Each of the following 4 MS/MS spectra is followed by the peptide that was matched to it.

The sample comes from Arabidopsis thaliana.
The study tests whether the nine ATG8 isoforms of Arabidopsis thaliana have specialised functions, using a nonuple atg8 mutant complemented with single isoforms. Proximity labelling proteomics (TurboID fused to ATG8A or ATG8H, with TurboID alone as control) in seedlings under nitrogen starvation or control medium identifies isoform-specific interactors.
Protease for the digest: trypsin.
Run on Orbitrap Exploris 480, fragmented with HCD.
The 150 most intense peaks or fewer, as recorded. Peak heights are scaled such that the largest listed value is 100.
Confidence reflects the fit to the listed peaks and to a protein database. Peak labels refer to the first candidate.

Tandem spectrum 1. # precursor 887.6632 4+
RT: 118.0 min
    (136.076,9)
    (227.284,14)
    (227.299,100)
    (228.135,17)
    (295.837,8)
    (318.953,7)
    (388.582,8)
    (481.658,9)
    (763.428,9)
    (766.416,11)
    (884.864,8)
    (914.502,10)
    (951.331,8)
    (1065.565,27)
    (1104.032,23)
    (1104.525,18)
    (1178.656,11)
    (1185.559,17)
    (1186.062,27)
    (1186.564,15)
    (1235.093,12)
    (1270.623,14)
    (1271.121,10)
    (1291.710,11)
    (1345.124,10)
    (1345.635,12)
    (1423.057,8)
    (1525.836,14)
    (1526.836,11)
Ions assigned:
136.076: Y immonium
228.135: b2
763.428: y13++
766.416: y6
914.502: y16++
1065.565: y9
1104.032: y19++
1104.525: y19++ 13C
1178.656: y10
1185.559: y20++
1186.062: y20++ 13C
1186.564: y20++ 13C2
1235.093: y21++
1270.623: y22++
1271.121: y22++ 13C
1291.710: y11
1345.124: y23++
1345.635: y23++ 13C
1525.836: y13
1526.836: y13 13C
Best match: LNQDFLQC[+45.9877]AVYDC[+45.9877]DSSKPHLIGIEYIVSER
Confidence in the match: 90%
Calculated monoisotopic mass: 3546.6292 Da; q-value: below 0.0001; Measured neutral mass: 3546.624 Da

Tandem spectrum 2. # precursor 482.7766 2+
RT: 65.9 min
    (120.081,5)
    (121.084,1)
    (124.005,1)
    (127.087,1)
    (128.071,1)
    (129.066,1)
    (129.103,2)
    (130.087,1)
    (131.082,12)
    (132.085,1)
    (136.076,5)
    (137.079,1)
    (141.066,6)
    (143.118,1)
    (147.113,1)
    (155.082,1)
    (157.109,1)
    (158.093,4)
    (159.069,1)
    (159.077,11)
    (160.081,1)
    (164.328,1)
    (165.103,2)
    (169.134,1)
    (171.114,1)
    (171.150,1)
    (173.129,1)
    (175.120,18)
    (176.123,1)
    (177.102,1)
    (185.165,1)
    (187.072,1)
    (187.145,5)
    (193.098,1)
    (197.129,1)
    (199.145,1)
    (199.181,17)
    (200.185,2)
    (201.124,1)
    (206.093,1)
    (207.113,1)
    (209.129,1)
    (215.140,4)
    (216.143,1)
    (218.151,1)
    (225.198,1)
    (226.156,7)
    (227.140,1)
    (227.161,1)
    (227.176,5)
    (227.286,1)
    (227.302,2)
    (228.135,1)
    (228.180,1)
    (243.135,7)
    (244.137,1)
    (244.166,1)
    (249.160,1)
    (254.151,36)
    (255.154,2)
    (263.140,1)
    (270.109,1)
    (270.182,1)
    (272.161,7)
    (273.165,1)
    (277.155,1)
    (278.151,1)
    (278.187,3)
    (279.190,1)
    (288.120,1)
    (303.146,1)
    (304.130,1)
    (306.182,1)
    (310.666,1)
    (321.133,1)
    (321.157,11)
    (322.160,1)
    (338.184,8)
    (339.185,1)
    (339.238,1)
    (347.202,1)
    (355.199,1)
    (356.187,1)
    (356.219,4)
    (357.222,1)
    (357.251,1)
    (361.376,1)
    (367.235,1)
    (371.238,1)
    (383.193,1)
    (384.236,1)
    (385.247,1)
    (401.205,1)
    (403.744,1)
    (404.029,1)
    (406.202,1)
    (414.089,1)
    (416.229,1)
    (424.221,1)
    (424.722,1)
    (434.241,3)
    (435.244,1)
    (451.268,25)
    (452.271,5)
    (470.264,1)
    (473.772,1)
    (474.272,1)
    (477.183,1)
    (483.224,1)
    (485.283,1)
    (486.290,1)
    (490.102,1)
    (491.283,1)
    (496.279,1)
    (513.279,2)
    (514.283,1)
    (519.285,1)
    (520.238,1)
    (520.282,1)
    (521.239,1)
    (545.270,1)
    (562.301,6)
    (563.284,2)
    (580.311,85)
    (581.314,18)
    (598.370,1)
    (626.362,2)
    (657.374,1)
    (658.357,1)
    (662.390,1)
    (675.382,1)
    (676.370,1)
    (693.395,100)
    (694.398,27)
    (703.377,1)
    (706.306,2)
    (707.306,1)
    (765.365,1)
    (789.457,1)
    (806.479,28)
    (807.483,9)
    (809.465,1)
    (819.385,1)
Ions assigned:
131.082: a2
132.085: a2 13C
136.076: Y immonium
137.079: Y immonium 13C
141.066: b2-H2O
157.109: y1-H2O
158.093: y1-NH3
159.077: b2
160.081: b2 13C
175.120: y1
176.123: y1 13C
187.145: internal TI-CO
197.129: internal TI-H2O
199.181: internal II-CO
200.185: internal II-CO 13C
215.140: internal TI
216.143: internal TI 13C
227.176: internal II
243.135: internal IE
244.137: internal IE 13C
244.166: a3
249.160: internal IY-CO
254.151: b3-H2O
255.154: b3-H2O 13C
272.161: b3
273.165: b3 13C
277.155: internal IY
321.157: y2-NH3
322.160: y2-NH3 13C
338.184: y2
339.185: y2 13C
347.202: y5++
356.219: internal IIE
357.222: internal IIE 13C
357.251: a4
367.235: b4-H2O
385.247: b4
403.744: y6++
406.202: internal EIY
434.241: y3-NH3
435.244: y3-NH3 13C
451.268: y3
452.271: y3 13C
473.772: precursor-H2O++
474.272: precursor-H2O++ 13C
496.279: b5-H2O
519.285: internal IEIY
562.301: y4-H2O
563.284: y4-NH3
580.311: y4
581.314: y4 13C
675.382: y5-H2O
676.370: y5-NH3
693.395: y5
694.398: y5 13C
789.457: y6-NH3
806.479: y6
807.483: y6 13C
Best match: GTIIEIYR
Confidence in the match: 99%
Calculated monoisotopic mass: 963.5389 Da; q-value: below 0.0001; Measured neutral mass: 963.539 Da

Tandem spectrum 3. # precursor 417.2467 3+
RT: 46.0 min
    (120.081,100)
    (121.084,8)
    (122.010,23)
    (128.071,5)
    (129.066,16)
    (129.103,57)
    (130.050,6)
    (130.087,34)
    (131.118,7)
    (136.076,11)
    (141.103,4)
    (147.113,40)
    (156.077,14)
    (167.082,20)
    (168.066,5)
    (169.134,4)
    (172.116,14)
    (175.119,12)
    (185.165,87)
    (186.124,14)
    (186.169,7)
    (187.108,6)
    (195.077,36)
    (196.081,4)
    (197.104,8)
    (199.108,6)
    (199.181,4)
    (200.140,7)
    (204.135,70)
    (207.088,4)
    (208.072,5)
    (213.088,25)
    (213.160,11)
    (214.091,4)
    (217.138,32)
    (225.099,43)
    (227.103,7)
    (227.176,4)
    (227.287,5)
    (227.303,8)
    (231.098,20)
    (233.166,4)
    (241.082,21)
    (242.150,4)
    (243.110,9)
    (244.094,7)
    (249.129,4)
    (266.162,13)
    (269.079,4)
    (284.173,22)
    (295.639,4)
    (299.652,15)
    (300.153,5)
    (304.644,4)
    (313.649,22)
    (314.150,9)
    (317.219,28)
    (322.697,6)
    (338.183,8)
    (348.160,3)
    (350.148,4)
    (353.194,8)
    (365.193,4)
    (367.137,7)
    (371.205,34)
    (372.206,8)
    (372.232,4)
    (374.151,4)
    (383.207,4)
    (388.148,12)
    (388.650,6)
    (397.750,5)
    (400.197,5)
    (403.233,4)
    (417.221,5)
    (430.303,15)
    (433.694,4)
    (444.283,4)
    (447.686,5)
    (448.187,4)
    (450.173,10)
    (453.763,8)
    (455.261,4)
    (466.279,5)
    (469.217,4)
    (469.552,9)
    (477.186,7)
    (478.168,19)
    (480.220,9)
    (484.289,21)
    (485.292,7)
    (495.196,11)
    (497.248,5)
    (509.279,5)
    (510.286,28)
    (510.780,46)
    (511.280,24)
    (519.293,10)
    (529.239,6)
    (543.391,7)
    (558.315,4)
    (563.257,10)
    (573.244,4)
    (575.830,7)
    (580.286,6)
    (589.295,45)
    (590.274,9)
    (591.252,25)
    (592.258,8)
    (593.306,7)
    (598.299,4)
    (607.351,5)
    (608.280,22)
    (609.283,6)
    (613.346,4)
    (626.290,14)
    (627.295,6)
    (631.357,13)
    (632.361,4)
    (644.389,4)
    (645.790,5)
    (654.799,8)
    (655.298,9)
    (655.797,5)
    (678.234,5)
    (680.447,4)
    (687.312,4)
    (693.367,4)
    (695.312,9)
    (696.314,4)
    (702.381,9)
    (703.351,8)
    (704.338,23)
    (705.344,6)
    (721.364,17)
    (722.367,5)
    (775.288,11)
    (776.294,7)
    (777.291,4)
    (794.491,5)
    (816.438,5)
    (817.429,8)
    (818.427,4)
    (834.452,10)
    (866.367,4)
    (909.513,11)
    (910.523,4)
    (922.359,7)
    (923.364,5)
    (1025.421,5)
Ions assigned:
129.103: y1-H2O
130.087: y1-NH3
147.113: y1
185.165: a2
186.124: y2-H2O
186.169: a2 13C
187.108: y2-NH3
204.135: y2
213.160: b2
317.219: y3
365.193: internal NHI
367.137: internal DNH
397.750: y7++
430.303: y4
455.261: y8++
480.220: internal DNHI
495.196: internal QDNH
510.286: y9-H2O++
510.780: y9-NH3++
511.280: y9-NH3++ 13C
519.293: y9++
543.391: y5
575.830: y10++
680.447: y6
794.491: y7
909.513: y8
910.523: y8 13C
Best match: VIQDNHIIIGK
Confidence in the match: 99%
Calculated monoisotopic mass: 1248.7190 Da; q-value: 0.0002; Measured neutral mass: 1248.718 Da

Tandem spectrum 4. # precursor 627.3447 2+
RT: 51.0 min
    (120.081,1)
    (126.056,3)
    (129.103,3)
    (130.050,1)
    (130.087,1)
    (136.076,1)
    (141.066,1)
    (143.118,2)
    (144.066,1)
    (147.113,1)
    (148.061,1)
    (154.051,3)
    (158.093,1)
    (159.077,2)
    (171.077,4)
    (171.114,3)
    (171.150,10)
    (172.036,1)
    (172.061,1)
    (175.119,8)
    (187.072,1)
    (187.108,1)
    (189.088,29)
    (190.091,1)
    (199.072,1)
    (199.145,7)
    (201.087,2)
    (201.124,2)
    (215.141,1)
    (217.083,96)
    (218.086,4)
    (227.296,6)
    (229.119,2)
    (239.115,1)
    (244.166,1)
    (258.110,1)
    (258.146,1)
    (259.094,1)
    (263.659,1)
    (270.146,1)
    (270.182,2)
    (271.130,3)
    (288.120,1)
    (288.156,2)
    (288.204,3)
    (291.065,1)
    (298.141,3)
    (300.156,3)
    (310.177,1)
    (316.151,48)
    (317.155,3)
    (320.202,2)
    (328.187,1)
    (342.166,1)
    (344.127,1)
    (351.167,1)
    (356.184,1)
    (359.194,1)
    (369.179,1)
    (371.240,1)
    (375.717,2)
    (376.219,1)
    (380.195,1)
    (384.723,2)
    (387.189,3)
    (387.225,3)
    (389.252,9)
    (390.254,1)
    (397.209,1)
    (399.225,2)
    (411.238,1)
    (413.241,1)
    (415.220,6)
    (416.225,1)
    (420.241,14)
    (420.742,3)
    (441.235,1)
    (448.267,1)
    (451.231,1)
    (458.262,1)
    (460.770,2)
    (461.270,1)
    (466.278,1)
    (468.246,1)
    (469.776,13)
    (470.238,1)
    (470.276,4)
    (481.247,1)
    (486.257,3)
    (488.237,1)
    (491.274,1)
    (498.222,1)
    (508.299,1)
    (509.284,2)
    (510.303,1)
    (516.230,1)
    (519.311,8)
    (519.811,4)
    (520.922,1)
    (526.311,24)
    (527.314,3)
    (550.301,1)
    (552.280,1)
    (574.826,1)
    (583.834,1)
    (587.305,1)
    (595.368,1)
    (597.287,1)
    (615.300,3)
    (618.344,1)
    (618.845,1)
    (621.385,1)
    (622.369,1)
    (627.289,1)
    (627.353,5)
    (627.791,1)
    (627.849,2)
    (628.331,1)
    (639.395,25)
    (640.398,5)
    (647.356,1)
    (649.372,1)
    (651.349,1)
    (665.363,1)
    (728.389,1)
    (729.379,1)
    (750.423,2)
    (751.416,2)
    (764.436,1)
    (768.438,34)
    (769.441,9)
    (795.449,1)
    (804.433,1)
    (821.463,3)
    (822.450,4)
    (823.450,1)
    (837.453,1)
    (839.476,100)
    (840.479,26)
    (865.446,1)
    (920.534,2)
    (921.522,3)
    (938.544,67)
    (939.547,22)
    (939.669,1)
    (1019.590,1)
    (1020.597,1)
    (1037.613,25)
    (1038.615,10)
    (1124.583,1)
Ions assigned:
143.118: internal VA-CO
158.093: y1-NH3
171.114: internal VA
171.150: internal VV-CO
175.119: y1
189.088: a2
190.091: a2 13C
199.072: b2-H2O
199.145: internal VV
201.087: internal AE
201.124: internal EV-CO
215.141: internal TL
217.083: b2
218.086: b2 13C
229.119: internal EV
239.115: internal HT
270.182: internal VVA
288.156: a3
288.204: y2
298.141: b3-H2O
300.156: internal VAE
310.177: internal EVV-H2O
316.151: b3
317.155: b3 13C
320.202: y5++
328.187: internal EVV
371.240: y3-H2O
375.717: y6-H2O++
376.219: y6-H2O++ 13C
380.195: internal EIH
384.723: y6++
387.225: a4
389.252: y3
390.254: y3 13C
397.209: b4-H2O
399.225: internal EVVA
411.238: y7-H2O++
413.241: internal VAEI
415.220: b4
416.225: b4 13C
420.241: y7++
420.742: y7++ 13C
451.231: internal AEIH
458.262: a5
460.770: y8-H2O++
461.270: y8-H2O++ 13C
468.246: b5-H2O
469.776: y8++
470.276: y8++ 13C
486.257: b5
508.299: y4-H2O
509.284: y4-NH3
510.303: y9-H2O++
519.311: y9++
519.811: y9++ 13C
526.311: y4
527.314: y4 13C
574.826: y10-H2O++
583.834: y10++
587.305: a6
597.287: b6-H2O
615.300: b6
618.344: precursor-H2O++
618.845: precursor-H2O++ 13C
621.385: y5-H2O
622.369: y5-NH3
639.395: y5
640.398: y5 13C
728.389: b7
750.423: y6-H2O
751.416: y6-NH3
768.438: y6
769.441: y6 13C
821.463: y7-H2O
822.450: y7-NH3
823.450: y7-NH3 13C
837.453: a8
839.476: y7
840.479: y7 13C
865.446: b8
920.534: y8-H2O
921.522: y8-NH3
938.544: y8
939.547: y8 13C
1037.613: y9
1038.615: y9 13C
Best match: SEVVAEIHTLR
Confidence in the match: 99%
Calculated monoisotopic mass: 1252.6776 Da; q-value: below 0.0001; Measured neutral mass: 1252.675 Da